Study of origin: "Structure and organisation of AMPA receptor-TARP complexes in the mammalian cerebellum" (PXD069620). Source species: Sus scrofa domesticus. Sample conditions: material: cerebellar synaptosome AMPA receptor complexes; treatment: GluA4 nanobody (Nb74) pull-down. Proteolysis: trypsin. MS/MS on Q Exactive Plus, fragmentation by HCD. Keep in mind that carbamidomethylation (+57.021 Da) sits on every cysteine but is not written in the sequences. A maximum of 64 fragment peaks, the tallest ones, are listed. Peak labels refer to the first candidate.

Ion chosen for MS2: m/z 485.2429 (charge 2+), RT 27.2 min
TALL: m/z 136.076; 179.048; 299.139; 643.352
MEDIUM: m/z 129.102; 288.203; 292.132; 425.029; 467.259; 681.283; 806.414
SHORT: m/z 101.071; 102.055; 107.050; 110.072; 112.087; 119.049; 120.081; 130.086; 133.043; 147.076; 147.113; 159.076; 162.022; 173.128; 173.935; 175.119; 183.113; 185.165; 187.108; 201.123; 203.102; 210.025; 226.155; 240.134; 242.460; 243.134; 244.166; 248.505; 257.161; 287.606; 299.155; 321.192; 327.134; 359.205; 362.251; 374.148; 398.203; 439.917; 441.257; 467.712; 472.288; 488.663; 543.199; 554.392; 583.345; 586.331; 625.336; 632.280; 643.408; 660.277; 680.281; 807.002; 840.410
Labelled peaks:
imm. R-NH3	112.087
imm. Y	136.076
y2	203.102
a2	299.139
b2	327.134
y3	359.205
int GNIR	441.257
y4	472.288
y5	586.331
y6-H2O	625.336
y6	643.352
y7	806.414
Putative peptide: YYGNIRPS
Match probability: 0.99
Monoisotopic mass: 968.4716 Da; Mass error: -0.3 ppm; Bond coverage: 6 of 7; Observed mass: 968.471 Da; Cleavage: one end was not made by the enzyme